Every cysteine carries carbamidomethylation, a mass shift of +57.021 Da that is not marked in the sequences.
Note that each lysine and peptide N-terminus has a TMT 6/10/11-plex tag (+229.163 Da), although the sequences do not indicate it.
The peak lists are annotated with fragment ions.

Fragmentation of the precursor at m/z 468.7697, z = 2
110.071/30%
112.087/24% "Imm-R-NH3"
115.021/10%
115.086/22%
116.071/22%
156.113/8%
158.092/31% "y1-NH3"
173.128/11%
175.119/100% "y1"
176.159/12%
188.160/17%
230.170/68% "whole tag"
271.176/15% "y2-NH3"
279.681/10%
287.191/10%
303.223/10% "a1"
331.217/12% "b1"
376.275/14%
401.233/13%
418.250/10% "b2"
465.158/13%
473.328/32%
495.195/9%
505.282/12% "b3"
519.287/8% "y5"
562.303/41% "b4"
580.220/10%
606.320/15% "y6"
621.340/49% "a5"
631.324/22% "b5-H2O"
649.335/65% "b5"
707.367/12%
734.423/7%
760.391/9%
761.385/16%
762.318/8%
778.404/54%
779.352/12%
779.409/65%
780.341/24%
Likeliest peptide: TSSGSIR (prob. 0.99)
Mass error: +1.0 ppm; Matched intensity: 52%; Backbone bonds with an ion: 6 of 6; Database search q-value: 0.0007; From protein: Protein FAM98A (FAM98A, Q8NCA5); Position in protein: 281-287; Organism: Homo sapiens; Order not fixed by the main ion series: none

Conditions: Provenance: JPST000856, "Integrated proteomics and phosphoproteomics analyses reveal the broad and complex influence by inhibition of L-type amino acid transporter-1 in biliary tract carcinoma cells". Taxon: Homo sapiens. Digested with trypsin. MS instrument: Q Exactive.